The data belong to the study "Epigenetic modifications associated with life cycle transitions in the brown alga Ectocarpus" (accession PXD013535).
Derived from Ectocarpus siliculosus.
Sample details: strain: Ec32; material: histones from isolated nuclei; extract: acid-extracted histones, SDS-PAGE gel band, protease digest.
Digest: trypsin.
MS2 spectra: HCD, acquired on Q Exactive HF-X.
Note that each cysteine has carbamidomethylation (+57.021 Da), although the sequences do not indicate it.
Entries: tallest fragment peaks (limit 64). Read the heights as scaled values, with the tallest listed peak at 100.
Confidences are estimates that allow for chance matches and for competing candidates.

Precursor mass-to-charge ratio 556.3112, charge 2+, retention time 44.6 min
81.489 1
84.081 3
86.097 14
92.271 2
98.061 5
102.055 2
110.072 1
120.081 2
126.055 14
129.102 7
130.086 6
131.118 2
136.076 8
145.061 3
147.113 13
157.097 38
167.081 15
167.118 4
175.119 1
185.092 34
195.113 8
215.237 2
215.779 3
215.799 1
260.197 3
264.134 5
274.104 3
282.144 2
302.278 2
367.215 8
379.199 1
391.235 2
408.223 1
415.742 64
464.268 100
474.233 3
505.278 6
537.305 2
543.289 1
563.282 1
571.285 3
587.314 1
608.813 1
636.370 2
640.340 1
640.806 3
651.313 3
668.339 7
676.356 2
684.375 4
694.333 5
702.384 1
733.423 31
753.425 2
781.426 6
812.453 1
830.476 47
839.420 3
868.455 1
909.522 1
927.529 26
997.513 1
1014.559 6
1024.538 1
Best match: PSPPPVNYIK (very high, 99%)
PTMs: none; Molecular formula: C53H82N12O14; Precursor mass error: +0.5 ppm; Intensity explained: 86%; Bonds covered: 8 of 9; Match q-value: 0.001; From protein: Inositol 2-dehydrogenase (Esi_0022_0162, D8LIK6); Observed mass: 1110.608 Da; Termini: one end was not made by the enzyme
Identified fragments:
immonium K-17 84.081
immonium L/I 86.097
y1-18 129.102
y1-17 130.086
immonium Y 136.076
y1 147.113
a2 157.097
b2-18 167.081
internal PP-28 167.118
b2 185.092
internal PP 195.113
y2 260.197
b3-18 264.134
b3 282.144
y6^2+ 367.215
b4 379.199
internal PPPV 391.235
internal PPVN 408.223
y7^2+ 415.742
y8^2+ 464.268
internal PVNY 474.233
internal PPPVN 505.278
y4 537.305
internal PPVNY 571.285
y5 636.370
internal PPPVNY 668.339
internal PPVNYI 684.375
y6 733.423
y7 830.476
y8 927.529
y9 1014.559